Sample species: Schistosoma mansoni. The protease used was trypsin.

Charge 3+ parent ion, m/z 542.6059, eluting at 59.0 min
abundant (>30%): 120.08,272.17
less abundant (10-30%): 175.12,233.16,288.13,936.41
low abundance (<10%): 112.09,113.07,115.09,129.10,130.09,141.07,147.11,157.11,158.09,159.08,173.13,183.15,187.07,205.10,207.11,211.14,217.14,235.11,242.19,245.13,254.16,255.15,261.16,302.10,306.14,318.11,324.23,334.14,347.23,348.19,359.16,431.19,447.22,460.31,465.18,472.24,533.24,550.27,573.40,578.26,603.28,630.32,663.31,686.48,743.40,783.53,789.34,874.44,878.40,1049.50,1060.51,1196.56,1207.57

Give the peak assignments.
ion	m/z
y1	175.12
y2	272.17
y5	630.32
y6	743.40
y7	874.44
y9	1060.51
y10	1207.57
b2	159.08
b3	306.14
y1-H2O	157.11
y1-NH3	158.09
y2-H2O	254.16
y2-NH3	255.15
b2-H2O	141.07
b3-H2O	288.13
internal FG	205.10
internal SF-CO	207.11
internal ML-CO	217.14
internal FI-CO	233.16
internal SF	235.11
internal LK	242.19
internal ML	245.13
internal FI	261.16
internal GEM	318.11
internal FGE	334.14
internal SFI	348.19
internal KDD	359.16
internal GEML	431.19
internal IFGE	447.22
internal FGEM	465.18
internal LKDD	472.24
imm(R-NH3)	112.09
imm(F)	120.08

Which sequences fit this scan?
ASFIFGEMLKDDPR
Certainty: 99%
Another precursor seems to contribute: DADPILISLK, 2+, precursor 542.82. Ions: y1 147.11, b2 187.07, b3 302.10, y3 347.23, y4 460.31, y5 573.40, y6 686.48, y7 783.53